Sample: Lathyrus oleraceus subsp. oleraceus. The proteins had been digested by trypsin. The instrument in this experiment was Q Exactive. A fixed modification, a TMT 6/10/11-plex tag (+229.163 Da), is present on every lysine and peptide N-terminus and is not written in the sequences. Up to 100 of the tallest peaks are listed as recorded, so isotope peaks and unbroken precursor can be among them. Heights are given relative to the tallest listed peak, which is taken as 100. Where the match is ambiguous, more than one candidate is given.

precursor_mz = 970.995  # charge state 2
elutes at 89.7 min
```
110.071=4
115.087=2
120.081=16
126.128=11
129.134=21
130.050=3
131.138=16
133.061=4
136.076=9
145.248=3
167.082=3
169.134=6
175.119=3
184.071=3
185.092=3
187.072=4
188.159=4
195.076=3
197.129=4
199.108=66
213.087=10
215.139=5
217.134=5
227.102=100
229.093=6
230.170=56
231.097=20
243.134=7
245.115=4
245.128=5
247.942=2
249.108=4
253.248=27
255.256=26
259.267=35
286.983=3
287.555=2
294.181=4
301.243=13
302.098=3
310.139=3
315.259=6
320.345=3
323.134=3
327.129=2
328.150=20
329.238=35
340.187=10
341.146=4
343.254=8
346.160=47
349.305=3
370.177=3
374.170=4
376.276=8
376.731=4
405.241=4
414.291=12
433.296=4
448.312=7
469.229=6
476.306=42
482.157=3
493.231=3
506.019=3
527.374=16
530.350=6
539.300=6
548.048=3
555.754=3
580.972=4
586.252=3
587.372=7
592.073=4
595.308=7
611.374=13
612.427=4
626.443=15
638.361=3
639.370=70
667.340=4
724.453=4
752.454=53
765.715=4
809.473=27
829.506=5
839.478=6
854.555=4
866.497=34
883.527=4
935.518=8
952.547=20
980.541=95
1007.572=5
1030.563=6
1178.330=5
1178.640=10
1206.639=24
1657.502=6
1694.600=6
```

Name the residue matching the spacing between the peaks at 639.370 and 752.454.
The step is 113.084; leucine or isoleucine (L/I) has residue mass 113.084 and matches it.

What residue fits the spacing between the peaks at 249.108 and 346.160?
Delta = 97.052; match: proline (P) (residue mass 97.053).

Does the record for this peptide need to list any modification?
The answer is no.

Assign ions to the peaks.
249.108,y2
346.160,y3
493.231,y4
329.238,b1
476.306,b2
639.370,b3
752.454,b4
809.473,b5
866.497,b6
980.541,b7
1206.639,b9
231.097,y2-18
328.150,y3-18
301.243,a1
448.312,a2
611.374,a3
952.547,a7
1178.640,a9
199.108,internal PE-28
215.139,internal EI-28
217.134,internal FP-28
227.102,internal PE
229.093,internal GGN
243.134,internal EI
245.128,internal FP
323.134,internal NPE-18
340.187,internal PEI
341.146,internal NPE
374.170,internal EFP
469.229,internal PEIE
120.081,imm F
136.076,imm Y
230.170,tag ion
126.128,reporter
129.134,reporter
131.138,reporter

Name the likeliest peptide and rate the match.
- VFYLGGNPEIEFPET	almost certain